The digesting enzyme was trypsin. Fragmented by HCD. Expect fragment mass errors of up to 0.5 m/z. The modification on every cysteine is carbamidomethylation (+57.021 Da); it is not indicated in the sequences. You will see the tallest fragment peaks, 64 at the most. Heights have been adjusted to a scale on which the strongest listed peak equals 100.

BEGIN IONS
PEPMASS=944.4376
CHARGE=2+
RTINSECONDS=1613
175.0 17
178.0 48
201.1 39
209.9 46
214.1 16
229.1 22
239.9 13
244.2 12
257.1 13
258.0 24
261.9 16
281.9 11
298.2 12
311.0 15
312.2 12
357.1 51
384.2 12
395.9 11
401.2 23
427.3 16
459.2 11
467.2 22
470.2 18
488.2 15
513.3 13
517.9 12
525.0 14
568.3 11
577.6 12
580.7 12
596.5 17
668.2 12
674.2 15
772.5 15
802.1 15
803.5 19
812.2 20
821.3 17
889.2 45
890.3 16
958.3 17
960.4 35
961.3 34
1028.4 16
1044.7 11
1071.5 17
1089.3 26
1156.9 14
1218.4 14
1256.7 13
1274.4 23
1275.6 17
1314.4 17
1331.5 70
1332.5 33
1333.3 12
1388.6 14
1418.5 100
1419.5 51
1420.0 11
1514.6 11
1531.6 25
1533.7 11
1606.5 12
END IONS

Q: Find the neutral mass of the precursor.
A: From (m/z − 1.00728) × 2 we get 1886.861 Da.

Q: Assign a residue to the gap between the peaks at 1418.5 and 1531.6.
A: The difference is 113.1, which corresponds to leucine or isoleucine (L/I), residue mass 113.1.

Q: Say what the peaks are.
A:
| m/z | ion |
|---|---|
| 175.0 | y1 |
| 401.2 | y3 |
| 488.2 | y4 |
| 802.1 | y7 |
| 889.2 | y8 |
| 960.4 | y9 |
| 1089.3 | y10 |
| 1274.4 | y12 |
| 1331.5 | y13 |
| 1418.5 | y14 |
| 1531.6 | y15 |
| 229.1 | b2 |
| 357.1 | b3 |
| 470.2 | b4 |
| 201.1 | a2 |
| 890.3 | y8 isotope |
| 1332.5 | y13 isotope |
| 1419.5 | y14 isotope |

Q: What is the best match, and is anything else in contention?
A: VEQLSGGQEASEANSPER (0.99)

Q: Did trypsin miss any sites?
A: The peptide contains none.

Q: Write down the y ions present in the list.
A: y1, y3, y4, y7, y8, y9, y10, y12, y13, y14 and y15.